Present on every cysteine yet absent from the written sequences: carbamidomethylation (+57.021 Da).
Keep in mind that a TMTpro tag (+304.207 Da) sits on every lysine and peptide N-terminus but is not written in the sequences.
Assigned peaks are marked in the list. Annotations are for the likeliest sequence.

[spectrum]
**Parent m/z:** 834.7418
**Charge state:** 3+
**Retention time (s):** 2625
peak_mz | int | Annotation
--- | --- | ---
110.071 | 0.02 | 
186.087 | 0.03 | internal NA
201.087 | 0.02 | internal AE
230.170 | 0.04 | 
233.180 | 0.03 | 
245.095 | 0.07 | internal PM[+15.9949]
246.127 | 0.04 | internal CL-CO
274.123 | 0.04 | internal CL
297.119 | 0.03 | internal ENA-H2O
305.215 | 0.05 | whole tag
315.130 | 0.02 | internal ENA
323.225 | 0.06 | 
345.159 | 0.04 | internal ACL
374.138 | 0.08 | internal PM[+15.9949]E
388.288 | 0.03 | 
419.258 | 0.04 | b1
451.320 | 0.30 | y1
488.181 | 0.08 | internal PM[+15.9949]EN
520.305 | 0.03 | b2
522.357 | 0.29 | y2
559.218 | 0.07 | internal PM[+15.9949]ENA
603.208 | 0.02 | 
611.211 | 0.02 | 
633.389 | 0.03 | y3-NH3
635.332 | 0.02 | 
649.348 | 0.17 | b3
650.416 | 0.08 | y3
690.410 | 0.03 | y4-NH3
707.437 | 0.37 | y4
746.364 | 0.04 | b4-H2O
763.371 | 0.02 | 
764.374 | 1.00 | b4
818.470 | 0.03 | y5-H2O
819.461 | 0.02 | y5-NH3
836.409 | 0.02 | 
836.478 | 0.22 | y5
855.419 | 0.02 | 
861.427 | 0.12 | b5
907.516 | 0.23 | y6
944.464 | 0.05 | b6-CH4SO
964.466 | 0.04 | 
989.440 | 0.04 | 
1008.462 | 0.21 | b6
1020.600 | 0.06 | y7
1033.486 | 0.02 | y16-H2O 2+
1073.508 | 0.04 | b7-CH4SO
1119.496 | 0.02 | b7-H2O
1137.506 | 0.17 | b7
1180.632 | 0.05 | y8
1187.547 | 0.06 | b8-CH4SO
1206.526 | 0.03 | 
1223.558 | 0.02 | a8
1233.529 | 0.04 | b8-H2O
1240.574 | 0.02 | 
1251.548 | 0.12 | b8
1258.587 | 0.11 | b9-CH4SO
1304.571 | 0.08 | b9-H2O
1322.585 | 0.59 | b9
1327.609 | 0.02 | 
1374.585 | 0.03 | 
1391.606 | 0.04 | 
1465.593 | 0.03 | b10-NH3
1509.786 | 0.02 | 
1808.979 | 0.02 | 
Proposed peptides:
- NTEDPM[+15.9949]ENACLAEGQAK [99%]
Chemical formula: C90[13C]14H170N24[15N]4O38S2; Theoretical neutral mass: 2501.2023 Da; Precursor error: +0.5 ppm; Share of listed intensity explained: 90%; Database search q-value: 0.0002; From protein: Tectonin beta-propeller repeat-containing protein 1 (Tecpr1, Q3ZBA0); Position in protein: 454-470; Protein's organism: Rattus norvegicus; Observed mass: 2501.204 Da

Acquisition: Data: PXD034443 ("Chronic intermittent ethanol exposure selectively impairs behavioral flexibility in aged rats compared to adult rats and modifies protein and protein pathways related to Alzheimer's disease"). Sample source (organism): Rattus norvegicus. Conditions of this sample: material: hippocampus; time: aged (70 weeks old at start); tmt mix: ethanol gavage and water gavage rats; fraction: 11. Cleaved with trypsin. Spectra from Q Exactive HF.